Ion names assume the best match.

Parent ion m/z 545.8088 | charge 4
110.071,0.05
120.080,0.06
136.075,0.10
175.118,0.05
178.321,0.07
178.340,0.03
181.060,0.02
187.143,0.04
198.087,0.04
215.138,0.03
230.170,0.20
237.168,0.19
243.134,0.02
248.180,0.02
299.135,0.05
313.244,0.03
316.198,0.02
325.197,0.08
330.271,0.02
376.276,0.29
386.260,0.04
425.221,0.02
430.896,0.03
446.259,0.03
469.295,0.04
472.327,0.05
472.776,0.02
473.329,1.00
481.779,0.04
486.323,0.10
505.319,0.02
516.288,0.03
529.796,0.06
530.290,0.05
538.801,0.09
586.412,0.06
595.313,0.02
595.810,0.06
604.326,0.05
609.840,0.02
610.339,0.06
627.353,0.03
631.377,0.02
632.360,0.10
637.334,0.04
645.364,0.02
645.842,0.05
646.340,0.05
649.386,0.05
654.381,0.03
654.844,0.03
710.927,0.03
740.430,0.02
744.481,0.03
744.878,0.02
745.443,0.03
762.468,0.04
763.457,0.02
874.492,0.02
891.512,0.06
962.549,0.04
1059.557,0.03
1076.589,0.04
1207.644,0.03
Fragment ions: y1 +K(+229.16) = 376.276, y2 +P = 473.329, y2^2 = 237.168, y3 +L = 586.412, y5 +SA = 744.481, y9^2 = 609.840, b2 +QK(+229.16) = 486.323, b3 +Y = 649.386, b3^2 = 325.197, b4 +L = 762.468, b5 +E = 891.512, b5^2 = 446.259, b6 +A = 962.549, b6^2 = 481.779, b7 +N = 1076.589, b7^2 = 538.801, b8 +M = 1207.644, b8^2 = 604.326, b9^2 +T = 654.844, b2-NH3 = 469.295, b3-H2O = 631.377, b3-NH3 = 632.360, b4-NH3 = 745.443, b5-NH3 = 874.492, b6-H2O^2 = 472.776, b7-NH3 = 1059.557, b7-H2O^2 = 529.796, b7-NH3^2 = 530.290, b8-H2O^2 = 595.313, b8-NH3^2 = 595.810, b9-H2O^2 = 645.842, LE-CO internal = 215.138, LE internal = 243.134, K(+229.16)YLE internal = 763.457, imm(Y) = 136.075, cleaved tag = 230.170, b9-H2O^2 M+1 = 646.340
Candidates:
- QK(+229.16)YLEANMTQSALPK(+229.16) (near certain, 99%)
Mods: a TMT 6/10/11-plex tag on K2 and a TMT 6/10/11-plex tag on K15
Chemical formula: C91[13C]8H164N22[15N]2O28S
Precursor error: -0.7 ppm
Matched intensity: 78%
Bond coverage: 12 of 14
Neutral mass: 2179.206 Da
Order not fixed by the main ion series: Q1-K2, S11-A12

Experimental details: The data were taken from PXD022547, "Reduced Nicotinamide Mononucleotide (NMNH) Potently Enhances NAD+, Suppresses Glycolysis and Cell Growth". Biological source: Homo sapiens. Recorded for this sample: material: cultured cells. Enzyme: trypsin. Acquired on Orbitrap Fusion Lumos with HCD.